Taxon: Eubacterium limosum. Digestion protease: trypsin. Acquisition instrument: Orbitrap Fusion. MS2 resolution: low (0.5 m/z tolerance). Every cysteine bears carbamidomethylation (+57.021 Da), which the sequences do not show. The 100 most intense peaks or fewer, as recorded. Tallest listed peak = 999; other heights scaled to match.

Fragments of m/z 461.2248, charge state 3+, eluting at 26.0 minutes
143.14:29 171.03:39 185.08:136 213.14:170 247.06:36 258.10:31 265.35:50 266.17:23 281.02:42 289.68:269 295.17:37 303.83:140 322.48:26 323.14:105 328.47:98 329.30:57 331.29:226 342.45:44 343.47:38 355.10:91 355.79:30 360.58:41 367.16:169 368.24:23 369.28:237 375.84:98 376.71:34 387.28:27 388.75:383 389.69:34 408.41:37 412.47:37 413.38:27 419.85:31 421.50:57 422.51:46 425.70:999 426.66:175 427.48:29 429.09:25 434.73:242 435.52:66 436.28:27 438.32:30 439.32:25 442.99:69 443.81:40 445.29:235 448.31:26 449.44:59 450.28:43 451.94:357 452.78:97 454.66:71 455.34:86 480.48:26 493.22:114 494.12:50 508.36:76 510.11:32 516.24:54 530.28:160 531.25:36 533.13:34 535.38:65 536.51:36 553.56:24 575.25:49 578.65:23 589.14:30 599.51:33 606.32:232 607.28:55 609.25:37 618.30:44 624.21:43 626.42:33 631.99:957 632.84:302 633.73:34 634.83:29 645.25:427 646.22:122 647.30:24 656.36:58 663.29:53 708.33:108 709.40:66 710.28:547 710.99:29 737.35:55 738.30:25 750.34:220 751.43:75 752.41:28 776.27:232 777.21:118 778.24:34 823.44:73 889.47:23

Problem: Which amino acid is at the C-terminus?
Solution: Residue: lysine (K).

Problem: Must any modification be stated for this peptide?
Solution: No, nothing to report.

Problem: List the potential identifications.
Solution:
  ANHVALMDYGYK	almost certain

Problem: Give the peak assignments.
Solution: b6++ 303.83; b3 323.14; y3 367.16; y3 isotope 368.24; b7++ 369.28; y6++ 388.75; y7++ 445.29; p-H2O+++ 455.34; b5 493.22; b5 isotope 494.12; y4 or y9++ 530.28; b6 606.32; b6 isotope 607.28; y5 645.25; y5 isotope 646.22; b7 737.35; b7 isotope 738.30; y6 776.27; y6 isotope 777.21; y7 889.47

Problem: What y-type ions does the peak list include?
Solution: y3, y5, y6 and y7.

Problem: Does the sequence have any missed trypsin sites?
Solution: It has none.

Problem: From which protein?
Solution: Carbamoyl phosphate synthase small chain (carA, A0AAC9QTG3), residues 180 to 191.

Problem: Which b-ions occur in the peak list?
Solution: b3, b5, b6 and b7.